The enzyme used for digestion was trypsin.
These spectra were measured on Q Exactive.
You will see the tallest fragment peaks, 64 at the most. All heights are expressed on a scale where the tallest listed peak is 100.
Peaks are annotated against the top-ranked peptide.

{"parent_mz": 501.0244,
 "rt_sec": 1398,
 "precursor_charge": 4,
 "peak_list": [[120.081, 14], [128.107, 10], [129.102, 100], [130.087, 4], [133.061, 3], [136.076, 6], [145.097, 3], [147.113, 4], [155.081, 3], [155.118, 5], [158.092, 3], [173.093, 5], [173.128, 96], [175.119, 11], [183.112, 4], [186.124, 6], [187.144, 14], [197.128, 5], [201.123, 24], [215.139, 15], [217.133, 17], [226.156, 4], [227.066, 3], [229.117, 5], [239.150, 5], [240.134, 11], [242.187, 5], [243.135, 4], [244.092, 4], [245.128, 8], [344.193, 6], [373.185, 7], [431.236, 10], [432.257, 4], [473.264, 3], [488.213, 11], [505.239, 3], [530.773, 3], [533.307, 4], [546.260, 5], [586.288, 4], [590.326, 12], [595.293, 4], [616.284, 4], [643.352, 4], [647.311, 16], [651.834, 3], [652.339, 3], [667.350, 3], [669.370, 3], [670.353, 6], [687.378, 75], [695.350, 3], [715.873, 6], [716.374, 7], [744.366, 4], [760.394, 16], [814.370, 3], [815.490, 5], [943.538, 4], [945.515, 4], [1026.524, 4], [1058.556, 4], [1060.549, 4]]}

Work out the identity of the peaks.
y(1) = 175.12; y(4) = 432.26; y(5) = 533.31; y(6) = 590.33; y(7) = 687.38; y(7)++ = 344.19; y(12)++ = 667.35; y(13)++ = 715.87; b(2) = 201.12; b(8) = 943.54; b(9) = 1058.56; y(1)-NH3 = 158.09; y(7)-H2O = 669.37; y(7)-NH3 = 670.35; b(2)-H2O = 183.11; a(2) = 173.13; int(PG) = 155.08; int(EL-CO) = 215.14; int(PF-CO) = 217.13; int(KP) = 226.16; int(VE) = 229.12; int(LK) = 242.19; int(EL) = 243.14; int(QD) = 244.09; int(PF) = 245.13; int(PFQ) = 373.19; int(PFQD) = 488.21; int(PFQDQK) = 744.37; imm F = 120.08; y(13)++ M+1 = 716.37

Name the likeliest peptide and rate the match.
- TVELKPFQDQKPGTSGLR, probability 99%
Apparently also in the isolation window: LSLEDGKLTDQAGR, charge 3, m/z 501.60; its peaks: y(4) = 431.24; y(5) = 546.26; y(6) = 647.31; y(7) = 760.39; y(9) = 945.52